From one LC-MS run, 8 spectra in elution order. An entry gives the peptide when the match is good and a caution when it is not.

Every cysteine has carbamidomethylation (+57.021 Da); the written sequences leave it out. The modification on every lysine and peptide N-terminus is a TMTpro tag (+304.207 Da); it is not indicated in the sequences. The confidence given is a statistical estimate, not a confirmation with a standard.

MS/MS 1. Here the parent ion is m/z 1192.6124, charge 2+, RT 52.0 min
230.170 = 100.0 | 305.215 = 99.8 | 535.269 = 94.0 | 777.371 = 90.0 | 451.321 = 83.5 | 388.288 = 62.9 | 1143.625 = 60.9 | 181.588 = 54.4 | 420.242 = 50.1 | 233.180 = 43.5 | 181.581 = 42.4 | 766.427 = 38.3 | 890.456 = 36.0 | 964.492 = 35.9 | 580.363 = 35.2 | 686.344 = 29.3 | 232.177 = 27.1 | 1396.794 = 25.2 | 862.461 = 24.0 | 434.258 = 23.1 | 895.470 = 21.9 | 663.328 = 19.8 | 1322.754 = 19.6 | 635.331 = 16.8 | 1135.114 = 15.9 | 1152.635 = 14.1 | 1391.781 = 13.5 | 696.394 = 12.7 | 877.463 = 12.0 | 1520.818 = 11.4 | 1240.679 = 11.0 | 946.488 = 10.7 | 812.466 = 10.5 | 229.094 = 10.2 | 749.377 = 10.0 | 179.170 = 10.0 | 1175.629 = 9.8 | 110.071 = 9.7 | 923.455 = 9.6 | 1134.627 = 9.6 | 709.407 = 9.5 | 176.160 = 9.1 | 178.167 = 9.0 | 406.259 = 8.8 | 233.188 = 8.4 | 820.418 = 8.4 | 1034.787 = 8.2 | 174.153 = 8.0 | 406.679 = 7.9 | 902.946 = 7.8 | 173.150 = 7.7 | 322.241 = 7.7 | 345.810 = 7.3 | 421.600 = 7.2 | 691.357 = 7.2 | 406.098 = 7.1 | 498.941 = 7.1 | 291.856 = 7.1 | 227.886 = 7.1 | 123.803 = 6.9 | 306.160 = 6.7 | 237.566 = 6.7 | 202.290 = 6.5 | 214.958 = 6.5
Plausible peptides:
1. DDQNLKS(ph)EGEEK	99%
Mass error: +0.5 ppm; Protein match: CLP1 P-loop domain-containing protein, putative (PF3D7_0303100, O77314); Position in protein: 1113-1124; Residues whose order the peaks leave open: none
Explained peaks:
451.32 → y(1) +K
580.36 → y(2) +E
709.41 → y(3) +E
766.43 → y(4) +G
895.47 → y(5) +E
420.24 → b(1) +D
535.27 → b(2) +D
663.33 → b(3) +Q
777.37 → b(4) +N
890.46 → b(5) +L
1322.75 → b(6) +K
877.46 → y(5)-H2O
964.49 → y(6)-H3PO4
1396.79 → y(7)-H3PO4
812.47 → y(9)-H3PO4^2
1391.78 → b(7)-H3PO4
696.39 → b(7)-H3PO4^2
1520.82 → b(8)-H3PO4
635.33 → a(3)
749.38 → a(4)
862.46 → a(5)
1143.63 → precursor-H3PO4^2
305.22 → intact tag

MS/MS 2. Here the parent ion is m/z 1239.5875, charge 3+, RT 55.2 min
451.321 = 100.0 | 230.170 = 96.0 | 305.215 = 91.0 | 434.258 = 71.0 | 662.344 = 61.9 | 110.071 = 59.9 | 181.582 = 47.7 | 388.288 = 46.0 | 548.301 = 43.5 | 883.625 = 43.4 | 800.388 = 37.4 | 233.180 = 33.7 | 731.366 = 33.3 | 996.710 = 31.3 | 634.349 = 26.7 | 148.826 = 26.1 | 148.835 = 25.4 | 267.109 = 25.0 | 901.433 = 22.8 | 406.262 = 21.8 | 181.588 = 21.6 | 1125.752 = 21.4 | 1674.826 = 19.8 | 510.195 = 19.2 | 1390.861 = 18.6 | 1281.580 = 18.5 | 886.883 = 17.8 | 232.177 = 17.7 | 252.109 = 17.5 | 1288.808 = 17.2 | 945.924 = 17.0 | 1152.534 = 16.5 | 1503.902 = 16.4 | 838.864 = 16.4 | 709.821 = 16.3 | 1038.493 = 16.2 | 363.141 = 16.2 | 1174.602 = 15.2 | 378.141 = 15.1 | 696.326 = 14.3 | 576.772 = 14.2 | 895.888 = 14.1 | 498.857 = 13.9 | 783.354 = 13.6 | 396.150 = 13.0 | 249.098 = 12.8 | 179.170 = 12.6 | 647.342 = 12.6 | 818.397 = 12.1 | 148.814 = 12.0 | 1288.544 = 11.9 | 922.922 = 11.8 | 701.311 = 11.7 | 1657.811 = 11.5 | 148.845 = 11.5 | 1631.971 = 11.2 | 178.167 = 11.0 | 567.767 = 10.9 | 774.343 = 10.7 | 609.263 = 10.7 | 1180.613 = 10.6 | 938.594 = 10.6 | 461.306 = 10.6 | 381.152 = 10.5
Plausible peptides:
1. ENNS(ph)ST(ph)HNEHEENVQNTYELKK	50%
2. ENNSS(ph)T(ph)HNEHEENVQNTYELKK	40%
3. ENNS(ph)S(ph)THNEHEENVQNTYELKK	5%
The site of the modification is ambiguous.
Protein match: Uncharacterized protein (PF3D7_0930800, C0H577); Position in protein: 538-559
Explained peaks for the first candidate:
451.32 → y(1) +K
883.63 → y(2) +K
996.71 → y(3) +L
498.86 → y(3)^2
1125.75 → y(4) +E
1288.81 → y(5) +Y
1503.90 → y(7) +NT
1631.97 → y(8) +Q
434.26 → b(1) +E
548.30 → b(2) +N
662.34 → b(3) +N
731.37 → b(4)-H3PO4
818.40 → b(5)-H3PO4
406.26 → a(1)
634.35 → a(3)
363.14 → int HNE-H2O
378.14 → int EHE-H2O
381.15 → int HNE
396.15 → int EHE
510.20 → int NEHE
110.07 → imm. H
305.22 → intact tag

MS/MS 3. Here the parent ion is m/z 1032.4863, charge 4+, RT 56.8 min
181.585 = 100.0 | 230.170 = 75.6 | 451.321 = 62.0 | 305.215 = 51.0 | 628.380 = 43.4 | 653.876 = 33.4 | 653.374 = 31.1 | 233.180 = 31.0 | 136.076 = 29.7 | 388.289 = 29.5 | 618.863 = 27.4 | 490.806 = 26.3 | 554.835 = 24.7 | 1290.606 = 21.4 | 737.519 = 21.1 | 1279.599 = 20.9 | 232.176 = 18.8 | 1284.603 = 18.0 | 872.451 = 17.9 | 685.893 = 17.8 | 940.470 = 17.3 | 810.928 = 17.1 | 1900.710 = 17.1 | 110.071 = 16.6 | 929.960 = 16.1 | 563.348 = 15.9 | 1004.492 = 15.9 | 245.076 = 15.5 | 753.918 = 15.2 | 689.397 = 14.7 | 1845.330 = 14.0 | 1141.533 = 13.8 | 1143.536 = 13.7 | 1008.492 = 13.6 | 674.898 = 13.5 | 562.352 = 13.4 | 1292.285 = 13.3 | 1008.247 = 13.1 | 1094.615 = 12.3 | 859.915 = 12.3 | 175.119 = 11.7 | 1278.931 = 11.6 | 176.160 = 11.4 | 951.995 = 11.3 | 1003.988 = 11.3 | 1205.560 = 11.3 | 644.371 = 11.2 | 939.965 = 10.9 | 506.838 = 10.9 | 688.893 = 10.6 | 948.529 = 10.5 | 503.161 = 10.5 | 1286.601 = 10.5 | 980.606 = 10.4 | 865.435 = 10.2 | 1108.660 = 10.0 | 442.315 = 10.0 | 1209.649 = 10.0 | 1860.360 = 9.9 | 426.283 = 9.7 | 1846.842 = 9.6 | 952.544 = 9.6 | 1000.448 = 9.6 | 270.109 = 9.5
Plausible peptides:
1. KNEQQS(ph)AEDEEEYDEEDDNEEKK	99%
Mass error: -0.2 ppm; Protein match: Translation initiation factor SUI1, putative (PF3D7_0813600, Q8IAX2); Position in protein: 24-46; Residues whose order the peaks leave open: S6-D9, E10-Y13, E15-D17, N19-E20
Explained peaks:
451.32 → y(1) +K
442.32 → y(2)^2 +K
506.84 → y(3)^2 +E
628.38 → y(5)^2 +NE
685.89 → y(6)^2 +D
872.45 → y(9)^2 +EED
929.96 → y(10)^2 +D
737.52 → b(1) +K
426.28 → b(2)^2 +N
980.61 → b(3) +E
490.81 → b(3)^2
1108.66 → b(4) +Q
554.84 → b(4)^2
618.86 → b(5)^2 +Q
859.92 → b(9)^2
562.35 → y(4)-H2O^2
653.37 → b(6)-H3PO4^2
688.89 → b(7)-H3PO4^2
810.93 → b(9)-H3PO4^2
939.97 → b(11)-H3PO4^2
1004.49 → b(12)-H3PO4^2
1143.54 → b(14)-H3PO4^2
503.16 → int EDEE
136.08 → imm. Y
305.22 → intact tag
653.88 → b(6)-H3PO4^2 iso1
689.40 → b(7)-H3PO4^2 iso1
940.47 → b(11)-H3PO4^2 iso1

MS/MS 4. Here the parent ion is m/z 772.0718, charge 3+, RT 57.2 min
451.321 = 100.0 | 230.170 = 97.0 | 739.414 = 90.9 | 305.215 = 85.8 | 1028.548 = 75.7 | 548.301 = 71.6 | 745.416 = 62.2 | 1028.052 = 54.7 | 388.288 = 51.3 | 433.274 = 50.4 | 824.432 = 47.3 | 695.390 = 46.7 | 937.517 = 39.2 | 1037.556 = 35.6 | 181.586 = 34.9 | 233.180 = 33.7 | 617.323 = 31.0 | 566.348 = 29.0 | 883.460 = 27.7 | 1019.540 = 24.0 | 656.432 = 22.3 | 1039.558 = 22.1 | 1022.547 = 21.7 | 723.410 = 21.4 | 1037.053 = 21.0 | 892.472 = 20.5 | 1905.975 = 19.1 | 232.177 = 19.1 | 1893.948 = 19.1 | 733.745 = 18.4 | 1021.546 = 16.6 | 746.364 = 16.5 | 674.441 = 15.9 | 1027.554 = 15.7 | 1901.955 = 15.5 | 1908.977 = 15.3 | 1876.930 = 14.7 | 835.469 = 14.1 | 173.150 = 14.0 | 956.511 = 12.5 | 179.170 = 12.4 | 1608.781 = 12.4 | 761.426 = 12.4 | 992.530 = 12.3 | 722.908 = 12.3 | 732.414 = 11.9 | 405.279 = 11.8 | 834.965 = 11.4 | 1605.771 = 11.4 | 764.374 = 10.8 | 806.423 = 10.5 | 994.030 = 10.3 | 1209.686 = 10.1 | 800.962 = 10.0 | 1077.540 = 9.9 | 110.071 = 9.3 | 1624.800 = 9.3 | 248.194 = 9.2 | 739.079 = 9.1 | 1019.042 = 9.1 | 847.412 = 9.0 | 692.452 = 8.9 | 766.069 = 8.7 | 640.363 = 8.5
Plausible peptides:
1. QDS(ph)ETKLEEDK	55%
2. QDSET(ph)KLEEDK	45%
The site of the modification is ambiguous.
Protein match: Vacuolar protein sorting-associated protein 9, putative (PF3D7_0815800, Q8IAZ5); Position in protein: 789-799
Explained peaks for the first candidate:
451.32 → y(1) +K
566.35 → y(2) +D
695.39 → y(3) +E
824.43 → y(4) +E
937.52 → y(5) +L
433.27 → b(1) +Q
548.30 → b(2) +D
806.42 → y(4)-H2O
834.97 → y(9)-H3PO4^2
617.32 → b(3)-H3PO4
746.36 → b(4)-H3PO4
847.41 → b(5)-H3PO4
640.36 → b(6)-H3PO4^2
761.43 → b(8)-H3PO4^2
883.46 → b(10)-H3PO4^2
405.28 → a(1)
739.41 → precursor-H3PO4^3
766.07 → precursor-H2O^3
305.22 → intact tag
835.47 → y(9)-H3PO4^2 iso1

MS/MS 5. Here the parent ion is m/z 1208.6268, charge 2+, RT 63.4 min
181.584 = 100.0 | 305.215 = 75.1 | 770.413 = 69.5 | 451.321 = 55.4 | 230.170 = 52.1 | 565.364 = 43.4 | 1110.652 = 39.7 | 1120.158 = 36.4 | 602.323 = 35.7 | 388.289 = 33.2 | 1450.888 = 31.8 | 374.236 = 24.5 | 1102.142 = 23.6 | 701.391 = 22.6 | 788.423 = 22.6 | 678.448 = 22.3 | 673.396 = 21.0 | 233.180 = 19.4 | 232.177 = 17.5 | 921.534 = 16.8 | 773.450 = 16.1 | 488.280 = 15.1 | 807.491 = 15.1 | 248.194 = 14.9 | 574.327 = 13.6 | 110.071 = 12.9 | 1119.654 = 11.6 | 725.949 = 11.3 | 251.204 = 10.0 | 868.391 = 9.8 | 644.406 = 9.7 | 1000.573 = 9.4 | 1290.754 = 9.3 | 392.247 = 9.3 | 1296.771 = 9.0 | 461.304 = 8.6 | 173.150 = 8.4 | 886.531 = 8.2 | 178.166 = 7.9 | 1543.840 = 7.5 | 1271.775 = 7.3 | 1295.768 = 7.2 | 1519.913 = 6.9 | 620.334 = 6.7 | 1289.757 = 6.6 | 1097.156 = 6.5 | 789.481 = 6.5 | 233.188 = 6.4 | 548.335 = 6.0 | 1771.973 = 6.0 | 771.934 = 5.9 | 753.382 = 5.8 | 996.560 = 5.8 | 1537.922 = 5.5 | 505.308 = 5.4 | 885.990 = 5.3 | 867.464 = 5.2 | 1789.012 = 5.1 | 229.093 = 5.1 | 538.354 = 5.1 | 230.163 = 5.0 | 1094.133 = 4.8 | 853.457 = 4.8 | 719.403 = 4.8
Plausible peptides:
1. S(ph)NNVS(ph)PKNEINK	99%
Mass error: +0.4 ppm; Protein match: Replication factor C subunit 1 (PF3D7_0219600, O96271); Position in protein: 149-160; Residues whose order the peaks leave open: S1-S5, P6-K7
Explained peaks:
451.32 → y(1) +K
565.36 → y(2) +N
678.45 → y(3) +I
807.49 → y(4) +E
921.53 → y(5) +N
1450.89 → y(7) +PK
725.95 → y(7)^2
548.34 → y(2)-NH3
789.48 → y(4)-H2O
1519.91 → y(8)-H3PO4
488.28 → b(2)-H3PO4
602.32 → b(3)-H3PO4
701.39 → b(4)-H3PO4
868.39 → b(5)-H3PO4
644.41 → int PKN
773.45 → int PKNE
886.53 → int PKNEI
1000.57 → int PKNEIN
305.22 → intact tag

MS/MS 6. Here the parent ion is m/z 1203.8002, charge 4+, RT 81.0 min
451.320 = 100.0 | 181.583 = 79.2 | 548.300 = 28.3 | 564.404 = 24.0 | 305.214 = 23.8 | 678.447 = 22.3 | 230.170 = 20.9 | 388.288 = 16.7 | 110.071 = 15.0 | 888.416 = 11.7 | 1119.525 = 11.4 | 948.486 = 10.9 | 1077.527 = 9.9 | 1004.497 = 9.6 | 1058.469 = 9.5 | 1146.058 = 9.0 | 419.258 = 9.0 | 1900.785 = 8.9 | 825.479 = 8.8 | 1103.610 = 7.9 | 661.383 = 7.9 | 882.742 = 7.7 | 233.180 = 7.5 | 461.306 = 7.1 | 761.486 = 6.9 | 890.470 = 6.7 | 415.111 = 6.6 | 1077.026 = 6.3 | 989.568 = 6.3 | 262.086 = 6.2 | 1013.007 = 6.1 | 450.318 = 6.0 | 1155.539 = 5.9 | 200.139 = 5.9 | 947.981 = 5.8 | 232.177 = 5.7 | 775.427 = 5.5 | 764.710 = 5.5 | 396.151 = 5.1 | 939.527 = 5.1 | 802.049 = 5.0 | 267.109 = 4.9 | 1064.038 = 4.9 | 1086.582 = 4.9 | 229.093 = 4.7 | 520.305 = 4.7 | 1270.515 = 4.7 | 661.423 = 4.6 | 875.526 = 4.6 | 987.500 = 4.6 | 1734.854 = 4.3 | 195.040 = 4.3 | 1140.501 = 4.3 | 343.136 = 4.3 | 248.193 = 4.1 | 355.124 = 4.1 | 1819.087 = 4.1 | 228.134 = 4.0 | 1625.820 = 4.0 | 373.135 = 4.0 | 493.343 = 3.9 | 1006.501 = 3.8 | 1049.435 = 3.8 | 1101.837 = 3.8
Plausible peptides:
1. NEINNDDIKDDEEHEQDIDS(ph)DDMNINNNM(ox)NIK	85%
Mass error: +1.7 ppm; Residues whose order the peaks leave open: N5-D6, I8-D10, H14-N27
Explained peaks:
451.32 → y(1) +K
564.40 → y(2) +I
678.45 → y(3) +N
825.48 → y(4) +M(ox)
939.53 → y(5) +N
419.26 → b(1) +N
548.30 → b(2) +E
661.38 → b(3) +I
775.43 → b(4) +N
1004.50 → b(6) +ND
1119.53 → b(7) +D
890.47 → b(10)^2 +IKD
947.98 → b(11)^2 +D
1077.03 → b(13)^2 +EE
661.42 → y(3)-NH3
761.49 → y(4)-CH4SO
875.53 → y(5)-CH4SO
989.57 → y(6)-CH4SO
1103.61 → y(7)-CH4SO
520.31 → a(2)
200.14 → int IN-CO
228.13 → int IN
229.09 → int NN
262.09 → int NM(ox)
267.11 → int EH
343.14 → int NNN
355.12 → int EQD-H2O
373.14 → int EQD
396.15 → int EEH
110.07 → imm. H
305.21 → intact tag
948.49 → b(11)^2 iso1
1077.53 → b(13)^2 iso1

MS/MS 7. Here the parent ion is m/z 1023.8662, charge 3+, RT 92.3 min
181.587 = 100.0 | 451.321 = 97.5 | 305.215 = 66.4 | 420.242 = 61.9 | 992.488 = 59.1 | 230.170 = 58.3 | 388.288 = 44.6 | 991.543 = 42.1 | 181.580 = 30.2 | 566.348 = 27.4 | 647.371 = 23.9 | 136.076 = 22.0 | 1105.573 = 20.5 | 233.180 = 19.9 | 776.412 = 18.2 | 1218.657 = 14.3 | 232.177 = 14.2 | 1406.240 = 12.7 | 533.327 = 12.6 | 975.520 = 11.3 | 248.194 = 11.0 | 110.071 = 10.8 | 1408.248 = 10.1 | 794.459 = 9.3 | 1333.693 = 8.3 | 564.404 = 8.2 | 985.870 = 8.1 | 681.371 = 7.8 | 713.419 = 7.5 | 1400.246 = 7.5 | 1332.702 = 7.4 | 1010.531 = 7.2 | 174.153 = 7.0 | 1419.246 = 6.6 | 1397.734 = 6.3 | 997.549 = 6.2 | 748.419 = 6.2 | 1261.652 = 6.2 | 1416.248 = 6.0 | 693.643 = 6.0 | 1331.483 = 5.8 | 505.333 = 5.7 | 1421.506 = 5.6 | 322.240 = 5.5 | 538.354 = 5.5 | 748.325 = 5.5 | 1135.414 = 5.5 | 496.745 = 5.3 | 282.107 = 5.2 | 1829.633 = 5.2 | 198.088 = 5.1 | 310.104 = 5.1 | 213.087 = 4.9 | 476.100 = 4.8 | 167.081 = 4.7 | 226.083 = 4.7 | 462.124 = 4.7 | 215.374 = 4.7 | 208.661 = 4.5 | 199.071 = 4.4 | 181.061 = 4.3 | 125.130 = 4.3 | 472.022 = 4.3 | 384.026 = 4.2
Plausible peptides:
1. DINETDIINT(ph)NKSEIDDK	85%
2. DINETDIINTNKS(ph)EIDDK	15%
The site of the modification is ambiguous.
Mass error: +1.0 ppm; Protein match: RED-like protein, putative (PF3D7_1306800, Q8IEP7); Position in protein: 303-320; Residues whose order the peaks leave open: T5-D6, T10-K12, S13-E14
Explained peaks for the first candidate:
451.32 → y(1) +K
566.35 → y(2) +D
681.37 → y(3) +D
794.46 → y(4) +I
1010.53 → y(6) +SE
420.24 → b(1) +D
533.33 → b(2) +I
647.37 → b(3) +N
776.41 → b(4) +E
992.49 → b(6) +TD
1105.57 → b(7) +I
1218.66 → b(8) +I
1332.70 → b(9) +N
505.33 → a(2)
748.42 → a(4)
305.22 → intact tag

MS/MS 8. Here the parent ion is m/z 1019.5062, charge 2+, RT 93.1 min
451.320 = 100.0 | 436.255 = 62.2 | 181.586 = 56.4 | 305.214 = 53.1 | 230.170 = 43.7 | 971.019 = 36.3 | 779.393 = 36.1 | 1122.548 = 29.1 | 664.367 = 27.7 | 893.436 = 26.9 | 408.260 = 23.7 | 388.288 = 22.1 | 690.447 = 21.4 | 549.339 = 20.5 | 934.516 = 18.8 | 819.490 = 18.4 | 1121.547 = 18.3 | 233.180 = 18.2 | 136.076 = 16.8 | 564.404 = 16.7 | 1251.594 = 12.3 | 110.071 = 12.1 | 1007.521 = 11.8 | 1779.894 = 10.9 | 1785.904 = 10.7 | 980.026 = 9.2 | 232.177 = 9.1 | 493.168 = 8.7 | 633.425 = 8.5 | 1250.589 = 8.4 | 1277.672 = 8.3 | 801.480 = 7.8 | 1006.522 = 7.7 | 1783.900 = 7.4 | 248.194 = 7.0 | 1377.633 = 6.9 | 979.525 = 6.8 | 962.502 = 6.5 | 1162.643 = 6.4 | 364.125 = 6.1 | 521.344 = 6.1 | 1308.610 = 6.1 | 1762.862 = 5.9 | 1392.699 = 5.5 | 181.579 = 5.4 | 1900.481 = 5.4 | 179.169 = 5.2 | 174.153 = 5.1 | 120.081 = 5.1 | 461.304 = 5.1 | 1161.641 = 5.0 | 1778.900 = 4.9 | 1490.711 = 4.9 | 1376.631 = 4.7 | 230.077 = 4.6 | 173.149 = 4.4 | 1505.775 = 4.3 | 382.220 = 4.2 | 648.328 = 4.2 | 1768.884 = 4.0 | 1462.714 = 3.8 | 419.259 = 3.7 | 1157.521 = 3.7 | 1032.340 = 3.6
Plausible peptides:
1. MIDDNIDEGS(ph)IK	99%
Mass error: -0.4 ppm; Protein match: Uncharacterized protein (PF3D7_1312800, Q8IEJ4); Position in protein: 1780-1791; Residues whose order the peaks leave open: G9-S10
Explained peaks:
451.32 → y(1) +K
564.40 → y(2) +I
436.26 → b(1) +M
549.34 → b(2) +I
664.37 → b(3) +D
779.39 → b(4) +D
893.44 → b(5) +N
1006.52 → b(6) +I
1121.55 → b(7) +D
1250.59 → b(8) +E
633.43 → y(3)-H3PO4
690.45 → y(4)-H3PO4
819.49 → y(5)-H3PO4
934.52 → y(6)-H3PO4
1161.64 → y(8)-H3PO4
1376.63 → b(10)-H3PO4
408.26 → a(1)
521.34 → a(2)
230.08 → int DN
305.21 → intact tag
1162.64 → y(8)-H3PO4 iso1
1251.59 → b(8) iso1
1377.63 → b(10)-H3PO4 iso1

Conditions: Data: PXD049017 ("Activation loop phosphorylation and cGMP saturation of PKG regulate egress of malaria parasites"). The origin of the sample is Plasmodium falciparum 3D7. Saponin-lysed schizonts, urea extraction, LysC/trypsin digestion, TMTpro 18-plex labelling, SMOAC (TiO2 and Fe-NTA) phosphopeptide enrichment, high-pH reversed-phase fractionation; nanoLC on 50 cm EASY-Spray column, Orbitrap DDA with HCD MS2 and SPS MS3. Enzymatic digestion was performed using trypsin. How were the spectra acquired? On Orbitrap Eclipse, using HCD.